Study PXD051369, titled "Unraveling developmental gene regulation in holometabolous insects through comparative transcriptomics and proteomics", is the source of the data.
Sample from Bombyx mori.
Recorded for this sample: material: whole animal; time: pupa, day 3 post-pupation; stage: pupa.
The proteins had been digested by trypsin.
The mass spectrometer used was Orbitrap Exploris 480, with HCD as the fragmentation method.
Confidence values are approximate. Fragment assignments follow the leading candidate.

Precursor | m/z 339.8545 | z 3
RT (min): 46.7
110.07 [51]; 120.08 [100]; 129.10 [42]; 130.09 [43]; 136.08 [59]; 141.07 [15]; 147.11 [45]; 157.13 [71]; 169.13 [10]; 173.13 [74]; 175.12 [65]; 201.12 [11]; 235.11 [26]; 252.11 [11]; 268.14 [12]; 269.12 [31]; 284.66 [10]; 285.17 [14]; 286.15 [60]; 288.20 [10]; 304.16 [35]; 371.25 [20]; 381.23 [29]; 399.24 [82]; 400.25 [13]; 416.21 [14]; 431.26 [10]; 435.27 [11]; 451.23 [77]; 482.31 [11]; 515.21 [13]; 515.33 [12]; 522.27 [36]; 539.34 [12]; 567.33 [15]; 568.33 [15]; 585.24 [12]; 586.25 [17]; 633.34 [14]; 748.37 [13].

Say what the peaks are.
y1 +R at 175.12 | y2 +E at 304.16 | y3 +F at 451.23 | y4 +A at 522.27 | b2 +ER at 286.15 | b3 +I at 399.24 | b5 +PA at 567.33 | b2-H2O at 268.14 | b2-NH3 at 269.12 | b3-H2O at 381.23 | imm. F at 120.08

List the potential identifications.
ERIPAFER (firm, 99%)

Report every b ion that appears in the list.
b2, b3 and b5.

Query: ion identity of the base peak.
m/z 120.08 is due to imm. F, that is, the immonium ion of phenylalanine.

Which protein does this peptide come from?
V-type proton ATPase subunit a (A0A8R2R0B6), residues 194 to 201 (not unique: other genes encoding it, 4).

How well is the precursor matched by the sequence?
The calculated m/z is 339.8541, so the error is +1.3 ppm.